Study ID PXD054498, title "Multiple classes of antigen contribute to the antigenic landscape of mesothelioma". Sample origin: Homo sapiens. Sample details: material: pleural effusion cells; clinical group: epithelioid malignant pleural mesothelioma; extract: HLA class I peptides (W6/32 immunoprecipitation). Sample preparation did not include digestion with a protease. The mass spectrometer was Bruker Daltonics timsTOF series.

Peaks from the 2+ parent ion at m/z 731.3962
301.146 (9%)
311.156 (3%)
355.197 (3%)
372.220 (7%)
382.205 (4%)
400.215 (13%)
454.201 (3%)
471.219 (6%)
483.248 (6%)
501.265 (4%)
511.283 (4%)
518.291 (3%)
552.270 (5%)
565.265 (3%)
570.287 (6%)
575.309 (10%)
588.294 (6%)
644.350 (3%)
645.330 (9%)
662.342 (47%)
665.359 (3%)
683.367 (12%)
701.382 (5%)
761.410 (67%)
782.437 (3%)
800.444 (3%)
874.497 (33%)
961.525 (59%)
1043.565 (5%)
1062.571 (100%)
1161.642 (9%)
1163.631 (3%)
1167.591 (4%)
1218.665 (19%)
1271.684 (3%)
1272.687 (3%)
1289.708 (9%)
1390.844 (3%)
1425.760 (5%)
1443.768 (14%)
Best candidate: TAAGVTSIVSGTLER
Certainty: very high, 99%
Also possible: none found
Molecular formula: C61H108N18O23 | Calculated mass: 1460.7835 Da | Precursor mass error: -3.8 ppm | Explained intensity: 86% | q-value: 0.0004 | Protein: Apolipoprotein L6 (APOL6, Q9BWW8) | Protein's organism: Homo sapiens | Precursor neutral mass: 1460.778 Da
Assigned peaks:
301.146 (9%) "b4"
311.156 (3%) "?"
355.197 (3%) "?"
372.220 (7%) "a5"
382.205 (4%) "b5-H2O"
400.215 (13%) "b5"
454.201 (3%) "?"
471.219 (6%) "?"
483.248 (6%) "b6-H2O"
501.265 (4%) "b6"
511.283 (4%) "?"
518.291 (3%) "y4"
552.270 (5%) "?"
565.265 (3%) "?"
570.287 (6%) "b7-H2O"
575.309 (10%) "y5"
588.294 (6%) "b7"
644.350 (3%) "?"
645.330 (9%) "?"
662.342 (47%) "y6"
665.359 (3%) "?"
683.367 (12%) "b8-H2O"
701.382 (5%) "b8"
761.410 (67%) "y7"
782.437 (3%) "b9-H2O"
800.444 (3%) "b9"
874.497 (33%) "y8"
961.525 (59%) "y9"
1043.565 (5%) "?"
1062.571 (100%) "y10"
1161.642 (9%) "y11"
1163.631 (3%) "?"
1167.591 (4%) "?"
1218.665 (19%) "y12"
1271.684 (3%) "y13-H2O"
1272.687 (3%) "y13-NH3"
1289.708 (9%) "y13"
1390.844 (3%) "?"
1425.760 (5%) "?"
1443.768 (14%) "?"